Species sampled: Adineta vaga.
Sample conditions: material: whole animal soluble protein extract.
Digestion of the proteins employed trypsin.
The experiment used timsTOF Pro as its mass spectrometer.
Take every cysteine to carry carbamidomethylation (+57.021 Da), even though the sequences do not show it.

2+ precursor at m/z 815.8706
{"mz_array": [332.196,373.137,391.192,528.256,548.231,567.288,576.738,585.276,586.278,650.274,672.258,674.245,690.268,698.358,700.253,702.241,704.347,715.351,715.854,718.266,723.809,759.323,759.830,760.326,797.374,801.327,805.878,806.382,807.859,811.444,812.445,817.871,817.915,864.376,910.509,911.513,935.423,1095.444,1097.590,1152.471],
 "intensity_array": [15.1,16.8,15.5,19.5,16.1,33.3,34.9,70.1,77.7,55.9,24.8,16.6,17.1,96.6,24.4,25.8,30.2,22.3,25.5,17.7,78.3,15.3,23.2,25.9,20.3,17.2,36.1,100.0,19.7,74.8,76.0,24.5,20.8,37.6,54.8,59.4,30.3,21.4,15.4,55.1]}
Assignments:
723.809	y(11)++
650.274	y(10)++
1152.471	y(9)
864.376	y(6)
576.738	y(9)++
567.288	y(4)
935.423	y(7)
704.347	y(5)
760.326	y(12)++ iso2
759.830	y(12)++ iso1
1095.444	y(8)
548.231	y(8)++
759.323	y(12)++
332.196	b(3)
Assignment: LAFFGCACHYTQR (99%)
Mods: only the fixed ones
Chemical formula: C72H103N21O19S2
Calculated monoisotopic mass: 1629.7181 Da
Explained intensity: 32%
Backbone bonds with an ion: 9 of 12
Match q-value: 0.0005
Neutral mass: 1629.727 Da
Further peaks fit a co-eluting peptide: EAGCNWVILGHSER (2+, m/z 814.39): y(3) 391.192, y(4) 528.256, y(5) 585.276, y(6) 698.358, b(6) 718.266, y(7) 811.444, y(8) 910.509